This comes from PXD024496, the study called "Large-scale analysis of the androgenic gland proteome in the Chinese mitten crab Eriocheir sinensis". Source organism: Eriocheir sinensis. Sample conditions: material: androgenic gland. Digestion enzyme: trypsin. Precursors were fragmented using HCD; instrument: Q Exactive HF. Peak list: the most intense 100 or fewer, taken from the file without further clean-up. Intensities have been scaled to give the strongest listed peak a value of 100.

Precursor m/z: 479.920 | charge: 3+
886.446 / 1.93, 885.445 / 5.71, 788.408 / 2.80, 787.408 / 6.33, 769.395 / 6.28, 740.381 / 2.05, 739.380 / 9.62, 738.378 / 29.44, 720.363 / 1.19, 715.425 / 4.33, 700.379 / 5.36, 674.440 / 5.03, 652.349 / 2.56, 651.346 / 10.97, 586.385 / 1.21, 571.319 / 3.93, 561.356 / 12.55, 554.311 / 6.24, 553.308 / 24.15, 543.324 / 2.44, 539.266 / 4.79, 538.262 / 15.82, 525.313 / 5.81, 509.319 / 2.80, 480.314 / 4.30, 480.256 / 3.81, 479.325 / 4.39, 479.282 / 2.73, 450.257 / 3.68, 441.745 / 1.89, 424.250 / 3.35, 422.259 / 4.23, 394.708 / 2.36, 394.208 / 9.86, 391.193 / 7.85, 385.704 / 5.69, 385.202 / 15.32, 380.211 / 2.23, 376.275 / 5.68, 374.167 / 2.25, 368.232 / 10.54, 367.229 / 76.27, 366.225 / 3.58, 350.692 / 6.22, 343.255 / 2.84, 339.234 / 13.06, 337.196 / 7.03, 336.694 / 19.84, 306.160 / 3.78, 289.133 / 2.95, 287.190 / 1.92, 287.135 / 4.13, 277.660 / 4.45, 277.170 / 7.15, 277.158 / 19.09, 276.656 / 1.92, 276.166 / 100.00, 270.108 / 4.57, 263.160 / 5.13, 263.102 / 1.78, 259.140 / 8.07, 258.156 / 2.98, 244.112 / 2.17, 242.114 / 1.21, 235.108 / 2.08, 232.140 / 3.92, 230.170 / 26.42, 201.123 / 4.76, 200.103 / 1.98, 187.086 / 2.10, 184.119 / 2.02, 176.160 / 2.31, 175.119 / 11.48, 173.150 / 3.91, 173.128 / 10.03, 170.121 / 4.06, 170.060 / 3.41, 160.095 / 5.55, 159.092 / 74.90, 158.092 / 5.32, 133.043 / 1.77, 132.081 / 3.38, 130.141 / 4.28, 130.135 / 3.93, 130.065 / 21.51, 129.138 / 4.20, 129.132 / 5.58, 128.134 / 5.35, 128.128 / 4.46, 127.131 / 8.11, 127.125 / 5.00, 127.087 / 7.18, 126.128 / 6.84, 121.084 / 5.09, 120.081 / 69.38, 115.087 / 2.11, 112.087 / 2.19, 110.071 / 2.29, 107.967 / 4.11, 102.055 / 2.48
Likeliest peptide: [TMT6plex]-HWFSLFN[Deamidated]TR
Confidence in the match: 0.99
Mods: a TMT 6/10/11-plex tag on the N-terminus and deamidation on N7; Chemical formula: C66[13C]4H97N16[15N]O16; Monoisotopic mass: 1436.7404 Da; Neutral mass: 1436.738 Da; Stretches of unproven order: none
Identified fragments: 110.071: imm. H, 112.087: imm. R-NH3, 120.081: imm. F, 121.084: imm. F 13C, 126.128: reporter ion, 127.125: reporter ion, 127.131: reporter ion, 128.128: reporter ion, 128.134: reporter ion, 129.132: reporter ion, 129.138: reporter ion, 130.135: reporter ion, 130.141: reporter ion, 158.092: y1-NH3, 159.092: imm. W, 160.095: imm. W 13C, 173.128: internal-SL-CO, 175.119: y1, 184.119: b1^2+, 201.123: internal-SL, 230.170: tag ion, 235.108: internal-FS, 258.156: y2-H2O, 259.140: y2-NH3, 263.102: internal-FN[Deamidated], 276.166: y2, 277.158: b2^2+, 277.170: y2 13C, 277.660: b2^2+ 13C, 339.234: a1, 350.692: b3^2+, 367.229: b1, 368.232: b1 13C, 374.167: y3-NH3, 385.202: b4-H2O^2+, 385.704: b4-H2O^2+ 13C, 391.193: y3, 394.208: b4^2+, 394.708: b4^2+ 13C, 441.745: b5-H2O^2+, 525.313: a2, 538.262: y4, 539.266: y4 13C, 553.308: b2, 554.311: b2 13C, 651.346: y5, 652.349: y5 13C, 700.379: b3, 720.363: y6-H2O, 738.378: y6, 739.380: y6 13C, 740.381: y6 13C2, 769.395: b4-H2O, 787.408: b4, 788.408: b4 13C, 885.445: y7, 886.446: y7 13C